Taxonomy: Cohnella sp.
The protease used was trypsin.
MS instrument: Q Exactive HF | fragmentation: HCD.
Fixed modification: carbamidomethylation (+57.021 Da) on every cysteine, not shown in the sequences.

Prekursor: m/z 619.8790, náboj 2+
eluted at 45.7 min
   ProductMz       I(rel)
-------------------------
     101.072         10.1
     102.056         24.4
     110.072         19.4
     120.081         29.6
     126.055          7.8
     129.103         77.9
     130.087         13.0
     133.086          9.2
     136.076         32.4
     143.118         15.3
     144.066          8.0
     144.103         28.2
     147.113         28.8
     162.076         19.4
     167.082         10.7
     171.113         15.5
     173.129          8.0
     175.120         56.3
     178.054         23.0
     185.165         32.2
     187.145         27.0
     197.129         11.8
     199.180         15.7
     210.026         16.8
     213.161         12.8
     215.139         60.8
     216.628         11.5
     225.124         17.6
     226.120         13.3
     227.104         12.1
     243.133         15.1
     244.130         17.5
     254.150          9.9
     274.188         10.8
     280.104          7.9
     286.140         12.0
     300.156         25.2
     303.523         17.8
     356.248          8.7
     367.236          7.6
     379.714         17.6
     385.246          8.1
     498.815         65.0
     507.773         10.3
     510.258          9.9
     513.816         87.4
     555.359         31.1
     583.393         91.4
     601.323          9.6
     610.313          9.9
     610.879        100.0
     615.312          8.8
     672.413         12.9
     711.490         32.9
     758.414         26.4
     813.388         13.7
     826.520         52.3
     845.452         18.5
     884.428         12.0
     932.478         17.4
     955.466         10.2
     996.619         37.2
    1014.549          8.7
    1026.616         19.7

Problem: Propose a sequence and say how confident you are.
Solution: ELGLDKPLVVR
Conf.: very strong
Alternatives: -

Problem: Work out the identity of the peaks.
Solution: 610.88 [precursor-H2O²⁺] | 583.39 [y5] | 498.82 [y9²⁺] | 215.14 [a2] | 175.12 [y1] | 826.52 [y7] | 996.62 [y9] | 711.49 [y6] | 185.17 [internal LV-CO] | 555.36 [y10²⁺] | 300.16 [b3] | 102.06 [a1] | 225.12 [b2-H2O] | 244.13 [internal DK] | 171.11 [internal LG] | 143.12 [internal LG-CO] | 243.13 [b2] | 213.16 [internal LV] | 286.14 [internal GLD] | 274.19 [y2] | 510.26 [b5-H2O] | 356.25 [y6²⁺]